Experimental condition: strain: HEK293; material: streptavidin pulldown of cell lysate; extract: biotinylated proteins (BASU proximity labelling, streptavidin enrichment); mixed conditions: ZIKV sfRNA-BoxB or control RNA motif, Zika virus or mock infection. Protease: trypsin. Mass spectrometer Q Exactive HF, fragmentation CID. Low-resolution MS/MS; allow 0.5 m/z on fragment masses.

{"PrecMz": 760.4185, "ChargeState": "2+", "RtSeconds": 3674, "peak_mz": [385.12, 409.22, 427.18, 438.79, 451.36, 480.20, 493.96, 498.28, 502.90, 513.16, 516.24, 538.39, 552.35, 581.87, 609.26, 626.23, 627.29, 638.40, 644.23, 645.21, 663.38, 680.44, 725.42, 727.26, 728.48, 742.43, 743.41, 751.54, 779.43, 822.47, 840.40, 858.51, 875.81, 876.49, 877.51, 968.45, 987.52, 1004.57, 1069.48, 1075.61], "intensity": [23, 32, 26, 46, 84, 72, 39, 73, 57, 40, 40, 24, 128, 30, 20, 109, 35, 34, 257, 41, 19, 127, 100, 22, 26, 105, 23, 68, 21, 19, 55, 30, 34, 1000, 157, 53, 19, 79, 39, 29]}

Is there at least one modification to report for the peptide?
Yes, the peptide bears a TMTpro tag on K11.

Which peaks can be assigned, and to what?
{"451.36": "y1+ +K(tmtpro)", "552.35": "y2+ +T", "680.44": "y3+ +Q", "779.43": "y4+ +V", "876.49": "y5+ +P", "438.79": "y5++", "1004.57": "y6+ +Q", "502.90": "y6++", "1075.61": "y7+ +A", "538.39": "y7++", "581.87": "y8++ +S", "638.40": "y9++ +L", "516.24": "b5+", "644.23": "b6+ +Q", "840.40": "b8+ +PV", "968.45": "b9+ +Q", "1069.48": "b10+ +T", "663.38": "y3-NH3+", "858.51": "y5-H2O+", "987.52": "y6-NH3+", "427.18": "b4-H2O+", "498.28": "b5-H2O+", "626.23": "b6-H2O+", "822.47": "b8-H2O+", "751.54": "precursor-H2O++", "645.21": "b6+ isotope", "877.51": "y5+ isotope"}

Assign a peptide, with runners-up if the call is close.
EDLSAQPVQTK(tmtpro)
ID confidence: 99%

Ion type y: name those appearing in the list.
y1, y2, y3, y4, y5, y6, y7, y8 and y9.